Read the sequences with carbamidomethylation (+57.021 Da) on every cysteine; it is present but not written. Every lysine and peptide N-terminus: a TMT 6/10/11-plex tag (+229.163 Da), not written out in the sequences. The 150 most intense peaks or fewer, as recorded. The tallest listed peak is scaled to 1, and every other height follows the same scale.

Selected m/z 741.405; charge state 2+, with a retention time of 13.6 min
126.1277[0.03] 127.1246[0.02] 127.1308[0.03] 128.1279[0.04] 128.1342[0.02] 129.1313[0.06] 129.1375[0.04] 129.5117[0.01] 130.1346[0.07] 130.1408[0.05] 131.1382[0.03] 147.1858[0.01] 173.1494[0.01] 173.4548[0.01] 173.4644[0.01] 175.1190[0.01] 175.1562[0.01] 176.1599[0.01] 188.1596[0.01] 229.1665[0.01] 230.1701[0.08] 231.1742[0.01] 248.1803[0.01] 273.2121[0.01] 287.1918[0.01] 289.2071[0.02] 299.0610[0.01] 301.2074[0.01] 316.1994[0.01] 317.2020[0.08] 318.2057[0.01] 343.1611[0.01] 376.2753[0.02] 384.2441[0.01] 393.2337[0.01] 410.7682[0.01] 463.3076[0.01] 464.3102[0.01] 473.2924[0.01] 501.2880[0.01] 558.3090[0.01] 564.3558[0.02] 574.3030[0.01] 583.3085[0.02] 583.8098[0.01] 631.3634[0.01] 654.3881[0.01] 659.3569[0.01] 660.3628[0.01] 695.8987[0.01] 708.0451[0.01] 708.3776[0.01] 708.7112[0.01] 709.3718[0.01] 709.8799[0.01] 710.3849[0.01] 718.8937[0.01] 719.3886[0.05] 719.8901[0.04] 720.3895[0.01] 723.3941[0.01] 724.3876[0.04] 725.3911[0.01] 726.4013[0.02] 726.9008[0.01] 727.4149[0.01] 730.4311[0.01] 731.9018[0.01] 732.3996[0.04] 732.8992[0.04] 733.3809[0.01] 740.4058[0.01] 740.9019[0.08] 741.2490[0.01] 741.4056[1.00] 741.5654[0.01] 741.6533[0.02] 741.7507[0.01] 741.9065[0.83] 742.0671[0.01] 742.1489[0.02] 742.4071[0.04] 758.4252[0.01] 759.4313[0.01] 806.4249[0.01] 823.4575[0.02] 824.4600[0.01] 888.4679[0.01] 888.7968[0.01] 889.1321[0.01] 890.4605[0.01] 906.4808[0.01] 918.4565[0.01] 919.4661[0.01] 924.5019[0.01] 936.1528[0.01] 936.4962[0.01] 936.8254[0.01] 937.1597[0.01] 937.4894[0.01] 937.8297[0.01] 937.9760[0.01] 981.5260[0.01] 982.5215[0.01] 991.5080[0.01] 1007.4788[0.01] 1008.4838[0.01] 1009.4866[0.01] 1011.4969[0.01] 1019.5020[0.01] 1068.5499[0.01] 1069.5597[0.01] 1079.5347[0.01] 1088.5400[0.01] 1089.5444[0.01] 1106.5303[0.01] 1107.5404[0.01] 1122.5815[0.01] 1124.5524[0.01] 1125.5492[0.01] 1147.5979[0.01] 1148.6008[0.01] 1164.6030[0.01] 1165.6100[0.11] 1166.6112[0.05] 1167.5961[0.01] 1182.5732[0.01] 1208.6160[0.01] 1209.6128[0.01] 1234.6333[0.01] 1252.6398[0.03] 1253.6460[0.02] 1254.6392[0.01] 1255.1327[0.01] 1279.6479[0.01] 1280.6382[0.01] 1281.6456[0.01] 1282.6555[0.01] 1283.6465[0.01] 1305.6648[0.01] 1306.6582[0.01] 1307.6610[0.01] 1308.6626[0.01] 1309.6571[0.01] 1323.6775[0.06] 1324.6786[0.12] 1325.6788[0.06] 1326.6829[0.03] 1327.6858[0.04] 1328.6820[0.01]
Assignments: {"376.2753": "y1 +K", "463.3076": "y2 +S", "564.3558": "y3 +T", "724.3876": "y4 +C", "823.4575": "y5 +V", "924.5019": "y6 +T", "981.5260": "y7 +G", "1068.5499": "y8 +S", "1165.6100": "y9 +P", "583.3085": "y9^2", "317.2020": "b1 +S", "501.2880": "b3 +PS", "558.3090": "b4 +G", "659.3569": "b5 +T", "758.4252": "b6 +V", "918.4565": "b7 +C", "1019.5020": "b8 +T", "1106.5303": "b9 +S", "806.4249": "y5-NH3", "1147.5979": "y9-H2O", "574.3030": "y9-H2O^2", "289.2071": "a1", "473.2924": "a3", "631.3634": "a5", "730.4311": "a6", "890.4605": "a7", "991.5080": "a8", "732.3996": "prec-H2O^2", "741.4056": "prec^2", "343.1611": "int(PSGT)", "230.1701": "intact tag", "126.1277": "reporter", "127.1246": "reporter", "127.1308": "reporter", "128.1279": "reporter", "128.1342": "reporter", "129.1313": "reporter", "129.1375": "reporter", "130.1346": "reporter", "130.1408": "reporter", "131.1382": "reporter", "231.1742": "intact tag iso1", "318.2057": "b1 iso1", "464.3102": "y2 iso1", "583.8098": "y9^2 iso1", "660.3628": "b5 iso1", "725.3911": "y4 iso1", "732.8992": "prec-H2O^2 iso1", "759.4313": "b6 iso1", "824.4600": "y5 iso1", "919.4661": "b7 iso1", "982.5215": "y7 iso1", "1069.5597": "y8 iso1", "1107.5404": "b9 iso1", "1148.6008": "y9-H2O iso1", "1166.6112": "y9 iso1"}
Proposed peptide: SPSGTVCTSK
Conf.: near certain, 99%
Mods: only the fixed ones; Theoretical neutral mass: 1480.7961 Da; Cleavages seen: 9 of 9; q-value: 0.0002; Source protein: Transmembrane protease serine 2 (TMPRSS2, O15393); Protein positions: 71-80; Measured neutral mass: 1480.795 Da

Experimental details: Origin (species): Homo sapiens. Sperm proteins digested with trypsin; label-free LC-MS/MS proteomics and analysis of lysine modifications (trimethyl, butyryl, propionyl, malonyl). Sample details: material: sperm from semen; clinical group: normal. Enzymatic digestion was performed using trypsin. Acquired on Orbitrap Fusion with HCD.